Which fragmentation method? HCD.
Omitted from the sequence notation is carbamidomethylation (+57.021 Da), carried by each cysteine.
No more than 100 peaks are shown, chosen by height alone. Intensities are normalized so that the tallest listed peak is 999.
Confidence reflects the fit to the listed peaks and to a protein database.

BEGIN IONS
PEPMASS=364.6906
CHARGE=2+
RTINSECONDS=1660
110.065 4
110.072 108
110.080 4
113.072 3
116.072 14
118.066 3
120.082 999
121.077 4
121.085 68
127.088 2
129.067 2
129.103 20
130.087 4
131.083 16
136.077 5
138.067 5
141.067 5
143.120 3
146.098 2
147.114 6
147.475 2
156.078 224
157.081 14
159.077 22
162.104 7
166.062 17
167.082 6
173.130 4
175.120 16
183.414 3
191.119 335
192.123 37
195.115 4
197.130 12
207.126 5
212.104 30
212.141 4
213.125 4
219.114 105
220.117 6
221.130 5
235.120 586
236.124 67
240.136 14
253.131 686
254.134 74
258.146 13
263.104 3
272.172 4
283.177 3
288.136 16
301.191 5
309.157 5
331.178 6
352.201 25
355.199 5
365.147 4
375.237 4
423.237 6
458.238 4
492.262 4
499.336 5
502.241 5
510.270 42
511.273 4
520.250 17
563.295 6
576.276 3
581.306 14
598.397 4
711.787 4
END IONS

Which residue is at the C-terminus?
H = histidine.

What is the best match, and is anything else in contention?
FASAVPH
Probability: 0.99

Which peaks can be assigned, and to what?
y1+ = 156.078, y2+ = 253.131, y3+ = 352.201, y4+ = 423.237, y5+ = 510.270, y6+ = 581.306, b2+ = 219.114, y1-H2O+ = 138.067, y2-H2O+ = 235.120, y5-H2O+ = 492.262, y6-H2O+ = 563.295, b3-H2O+ = 288.136, b5-H2O+ = 458.238, a2+ = 191.119, internal-AS-CO = 131.083, internal-AS-H2O = 141.067, internal-AS = 159.077, internal-VP = 197.130, internal-SAV-H2O = 240.136, internal-SAV = 258.146, internal-SAVP = 355.199, Imm-H = 110.072, Imm-F = 120.082, Imm-F 13C = 121.085, y1+ 13C = 157.081, a2+ 13C = 192.123, b2+ 13C = 220.117, y2-H2O+ 13C = 236.124, y2+ 13C = 254.134, y5+ 13C = 511.273